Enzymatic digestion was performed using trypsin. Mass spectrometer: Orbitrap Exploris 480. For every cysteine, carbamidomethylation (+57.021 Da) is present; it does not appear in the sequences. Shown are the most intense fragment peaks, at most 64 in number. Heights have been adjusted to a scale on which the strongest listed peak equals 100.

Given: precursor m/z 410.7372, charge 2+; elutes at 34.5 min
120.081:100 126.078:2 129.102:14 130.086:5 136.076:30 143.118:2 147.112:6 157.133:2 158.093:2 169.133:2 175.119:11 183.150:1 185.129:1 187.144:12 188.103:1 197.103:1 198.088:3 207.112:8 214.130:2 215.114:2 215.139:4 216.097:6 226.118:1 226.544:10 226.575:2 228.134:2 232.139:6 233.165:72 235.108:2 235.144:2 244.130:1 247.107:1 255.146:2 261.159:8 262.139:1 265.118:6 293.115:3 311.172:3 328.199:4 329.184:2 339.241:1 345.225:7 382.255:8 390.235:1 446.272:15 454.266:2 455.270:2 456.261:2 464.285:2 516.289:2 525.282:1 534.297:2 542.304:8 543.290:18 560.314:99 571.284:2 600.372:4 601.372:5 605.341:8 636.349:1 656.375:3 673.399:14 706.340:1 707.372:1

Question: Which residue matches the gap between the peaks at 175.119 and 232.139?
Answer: The separation is 57.020, consistent with glycine (G) at residue mass 57.021.

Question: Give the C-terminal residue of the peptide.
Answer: Arginine [R].

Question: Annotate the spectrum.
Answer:
y1 +R: 175.119
y2 +G: 232.139
y3 +I: 345.225
y4 +T: 446.272
y5 +N: 560.314
y6 +I: 673.399
b2 +FI: 261.159
y1-NH3: 158.093
y2-H2O: 214.130
y2-NH3: 215.114
y3-NH3: 328.199
y5-H2O: 542.304
y5-NH3: 543.290
y6-NH3: 656.375
a2: 233.165
TI-CO internal: 187.144
NT-CO internal: 188.103
NT-H2O internal: 198.088
TI internal: 215.139
NT internal: 216.097
IN internal: 228.134
INT-H2O internal: 311.172
INT internal: 329.184
F immonium: 120.081

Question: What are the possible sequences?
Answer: FINTIGR [99%]

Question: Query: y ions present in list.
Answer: y1, y2, y3, y4, y5 and y6.

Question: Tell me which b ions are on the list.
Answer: b2.

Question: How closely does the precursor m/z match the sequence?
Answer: That is an error of -0.5 ppm, since the calculated m/z is 410.7374.

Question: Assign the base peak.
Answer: The signal at m/z 120.081 is annotated F immonium: the immonium ion of phenylalanine.